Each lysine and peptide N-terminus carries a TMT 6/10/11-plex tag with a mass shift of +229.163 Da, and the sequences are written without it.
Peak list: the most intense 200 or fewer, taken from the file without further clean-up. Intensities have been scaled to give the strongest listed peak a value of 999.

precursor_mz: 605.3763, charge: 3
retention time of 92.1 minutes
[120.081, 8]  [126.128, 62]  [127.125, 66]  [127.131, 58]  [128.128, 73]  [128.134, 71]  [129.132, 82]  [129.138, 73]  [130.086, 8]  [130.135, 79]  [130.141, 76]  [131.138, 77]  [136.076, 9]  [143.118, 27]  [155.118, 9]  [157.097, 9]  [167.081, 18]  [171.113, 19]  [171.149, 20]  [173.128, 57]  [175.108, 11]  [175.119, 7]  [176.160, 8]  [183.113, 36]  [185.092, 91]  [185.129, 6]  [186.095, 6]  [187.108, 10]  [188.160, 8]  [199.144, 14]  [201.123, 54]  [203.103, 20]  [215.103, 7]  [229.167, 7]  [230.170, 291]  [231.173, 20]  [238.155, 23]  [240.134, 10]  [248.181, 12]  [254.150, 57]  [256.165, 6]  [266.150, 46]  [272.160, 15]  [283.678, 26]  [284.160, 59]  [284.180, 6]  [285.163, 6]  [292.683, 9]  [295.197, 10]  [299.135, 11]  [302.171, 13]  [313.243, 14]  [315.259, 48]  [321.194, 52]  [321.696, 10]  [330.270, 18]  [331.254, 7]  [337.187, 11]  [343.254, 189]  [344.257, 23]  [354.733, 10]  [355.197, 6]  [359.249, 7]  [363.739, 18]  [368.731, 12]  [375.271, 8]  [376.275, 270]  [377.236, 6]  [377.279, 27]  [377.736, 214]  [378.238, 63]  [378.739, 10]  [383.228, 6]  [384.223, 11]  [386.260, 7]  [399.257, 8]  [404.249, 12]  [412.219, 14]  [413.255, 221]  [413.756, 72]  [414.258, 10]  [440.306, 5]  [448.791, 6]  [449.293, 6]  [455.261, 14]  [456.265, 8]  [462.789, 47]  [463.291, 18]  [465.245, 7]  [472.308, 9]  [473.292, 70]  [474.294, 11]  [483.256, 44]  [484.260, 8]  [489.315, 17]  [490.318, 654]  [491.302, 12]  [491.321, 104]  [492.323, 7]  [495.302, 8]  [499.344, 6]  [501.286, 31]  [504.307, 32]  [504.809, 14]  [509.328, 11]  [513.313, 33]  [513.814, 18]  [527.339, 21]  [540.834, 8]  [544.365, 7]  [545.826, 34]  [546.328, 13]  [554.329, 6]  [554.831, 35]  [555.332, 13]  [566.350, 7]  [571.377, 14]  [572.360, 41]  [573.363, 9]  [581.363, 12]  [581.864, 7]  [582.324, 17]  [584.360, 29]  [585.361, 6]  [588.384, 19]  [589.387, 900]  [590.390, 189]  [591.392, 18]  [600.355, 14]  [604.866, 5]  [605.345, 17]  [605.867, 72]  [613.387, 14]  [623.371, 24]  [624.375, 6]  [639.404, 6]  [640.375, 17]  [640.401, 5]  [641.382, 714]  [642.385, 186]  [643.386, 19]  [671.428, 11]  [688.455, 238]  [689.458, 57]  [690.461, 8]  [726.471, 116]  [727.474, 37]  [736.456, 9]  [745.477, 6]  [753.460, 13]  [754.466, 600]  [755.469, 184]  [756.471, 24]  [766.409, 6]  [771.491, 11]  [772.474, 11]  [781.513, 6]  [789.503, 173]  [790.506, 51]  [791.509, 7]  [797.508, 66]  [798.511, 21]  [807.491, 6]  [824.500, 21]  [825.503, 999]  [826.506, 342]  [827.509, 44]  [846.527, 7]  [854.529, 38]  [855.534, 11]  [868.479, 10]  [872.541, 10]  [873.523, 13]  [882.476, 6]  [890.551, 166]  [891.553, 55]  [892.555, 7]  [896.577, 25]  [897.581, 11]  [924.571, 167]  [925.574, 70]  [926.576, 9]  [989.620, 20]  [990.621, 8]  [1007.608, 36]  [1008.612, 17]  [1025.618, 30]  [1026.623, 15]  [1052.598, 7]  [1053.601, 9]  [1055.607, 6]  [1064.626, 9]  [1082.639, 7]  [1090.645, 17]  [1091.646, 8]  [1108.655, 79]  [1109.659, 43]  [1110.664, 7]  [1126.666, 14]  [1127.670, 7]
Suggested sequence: LPSGGLAVTTVVNK 0.99
Modifications: only the fixed ones
Chemical formula: C76[13C]8H146N18[15N]2O23
Error: -0.4 ppm
Share of listed intensity explained: 84%
Bond coverage: 13 of 13
Protein: LD30995p (Dmel\CG10098, Q9VI64)
Location: 174-187
Precursor neutral mass: 1813.107 Da
Fragment annotation: y1 +K = 376.28; y2 +N = 490.32; y3 +V = 589.39; y3^2 = 295.20; y4 +V = 688.46; y5 +T = 789.50; y6 +T = 890.55; y7 +V = 989.62; b1 +L = 343.25; b2 +P = 440.31; b3 +S = 527.34; b4 +G = 584.36; b5 +G = 641.38; b6 +L = 754.47; b7 +A = 825.50; b8 +V = 924.57; b9 +T = 1025.62; b10 +T = 1126.67; y1-17 = 359.25; y2-18 = 472.31; y2-17 = 473.29; y3-18 = 571.38; y3-17 = 572.36; y4-17 = 671.43; y5-18 = 771.49; y5-17 = 772.47; y6-18 = 872.54; y6-17 = 873.52; b3-18 = 509.33; b4-18 = 566.35; b5-18 = 623.37; b6-18 = 736.46; b7-18 = 807.49; b9-18 = 1007.61; b10-18 = 1108.66; a1 = 315.26; a3 = 499.34; a5 = 613.39; a6 = 726.47; a7 = 797.51; a8 = 896.58; internal-GL-28 = 143.12; internal-PS-28 = 157.10; internal-PS-18 = 167.08; internal-GL = 171.11; internal-VV-28 = 171.15; internal-VT-28 = 173.13; internal-TT-28 = 175.11; internal-VT-18 = 183.11; internal-PS = 185.09; internal-LA = 185.13; internal-VV = 199.14; internal-VT = 201.12; internal-TT = 203.10; internal-AVT-18 = 254.15; internal-AVT = 272.16; internal-VTT-18 = 284.16; internal-PSGG = 299.14; internal-VTT = 302.17; internal-PSGGL = 412.22; internal-PSGGLA = 483.26; intact tag = 230.17; tag reporter = 126.13; tag reporter = 127.13; tag reporter = 127.13; tag reporter = 128.13; tag reporter = 128.13; tag reporter = 129.13; tag reporter = 129.14; tag reporter = 130.14; tag reporter = 130.14; tag reporter = 131.14; internal-PS iso1 = 186.10; intact tag iso1 = 231.17; internal-VTT-18 iso1 = 285.16; b1 iso1 = 344.26; y1 iso1 = 377.28; y2-17 iso1 = 474.29; internal-PSGGLA iso1 = 484.26; y2 iso1 = 491.32; y2 iso2 = 492.32; y3-17 iso1 = 573.36; b4 iso1 = 585.36; y3 iso1 = 590.39; y3 iso2 = 591.39; b5-18 iso1 = 624.38; b5 iso1 = 642.39; b5 iso2 = 643.39; y4 iso1 = 689.46; y4 iso2 = 690.46; a6 iso1 = 727.47; b6 iso1 = 755.47; b6 iso2 = 756.47; y5 iso1 = 790.51; y5 iso2 = 791.51; a7 iso1 = 798.51; b7 iso1 = 826.51; b7 iso2 = 827.51; y6 iso1 = 891.55; y6 iso2 = 892.56; a8 iso1 = 897.58; b8 iso1 = 925.57; b8 iso2 = 926.58; y7 iso1 = 990.62; b9-18 iso1 = 1008.61; b9 iso1 = 1026.62; b10-18 iso1 = 1109.66; b10-18 iso2 = 1110.66; b10 iso1 = 1127.67

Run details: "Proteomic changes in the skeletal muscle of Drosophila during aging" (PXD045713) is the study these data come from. Species of origin: Drosophila melanogaster. Sample details: run type: fraction series; strain: w1118; material: thorax (skeletal muscle), male; mixed conditions: age 1 week and 8 weeks; fraction: 9. Protease for the digest: trypsin. Spectra were acquired by HCD fragmentation; the instrument was Orbitrap Fusion.